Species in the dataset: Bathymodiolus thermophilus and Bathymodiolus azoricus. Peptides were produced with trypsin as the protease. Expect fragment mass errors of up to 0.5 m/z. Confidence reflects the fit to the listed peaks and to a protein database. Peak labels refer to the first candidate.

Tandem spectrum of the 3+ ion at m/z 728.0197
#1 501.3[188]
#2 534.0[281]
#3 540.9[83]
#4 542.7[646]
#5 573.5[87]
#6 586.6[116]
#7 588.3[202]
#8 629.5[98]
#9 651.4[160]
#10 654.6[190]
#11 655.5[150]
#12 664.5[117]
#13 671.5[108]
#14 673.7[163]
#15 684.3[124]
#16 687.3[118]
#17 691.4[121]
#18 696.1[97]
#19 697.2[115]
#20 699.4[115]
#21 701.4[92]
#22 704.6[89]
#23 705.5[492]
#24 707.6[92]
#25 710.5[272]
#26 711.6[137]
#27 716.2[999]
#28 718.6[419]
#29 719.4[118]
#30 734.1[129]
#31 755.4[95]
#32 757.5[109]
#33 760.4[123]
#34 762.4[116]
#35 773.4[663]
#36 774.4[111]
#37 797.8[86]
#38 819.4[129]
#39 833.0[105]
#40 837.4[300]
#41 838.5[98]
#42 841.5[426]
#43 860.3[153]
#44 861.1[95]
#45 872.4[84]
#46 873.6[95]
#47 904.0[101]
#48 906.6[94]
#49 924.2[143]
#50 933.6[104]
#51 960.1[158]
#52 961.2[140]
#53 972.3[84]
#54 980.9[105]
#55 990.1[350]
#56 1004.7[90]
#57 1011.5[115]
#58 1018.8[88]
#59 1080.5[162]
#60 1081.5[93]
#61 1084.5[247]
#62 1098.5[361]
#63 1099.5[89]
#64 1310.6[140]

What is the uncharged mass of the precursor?
That works out to 2181.037 Da: (m/z − 1.00728) × 3.

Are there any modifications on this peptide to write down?
No.

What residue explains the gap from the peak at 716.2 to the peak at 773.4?
It works out to 57.2, which fits glycine (G) (residue mass 57.0).

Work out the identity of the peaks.
| m/z | ion |
|---|---|
| 501.3 | y5 |
| 588.3 | y6 |
| 716.2 | y7 |
| 773.4 | y8 |
| 872.4 | y9 |
| 1084.5 | y11 |
| 542.7 | y11++ |
| 651.4 | b6 |
| 837.4 | b7 |
| 1011.5 | b9 |
| 1098.5 | b10 |
| 1310.6 | b12 |
| 705.5 | b13++ |
| 734.1 | b14++ |
| 797.8 | b15++ |
| 841.5 | b16++ |
| 933.6 | b18++ |
| 990.1 | b19++ |
| 699.4 | y7-NH3 |
| 755.4 | y8-H2O |
| 980.9 | b19-H2O++ |
| 774.4 | y8 isotope |
| 838.5 | b7 isotope |
| 1099.5 | b10 isotope |

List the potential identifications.
TPASFFWSSSPDVGQSPSLGK (confidence 99%)

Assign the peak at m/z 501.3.
m/z 501.3 is identified as y5, representing the last 5 residues (PSLGK), charge 1+.

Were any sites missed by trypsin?
It has none.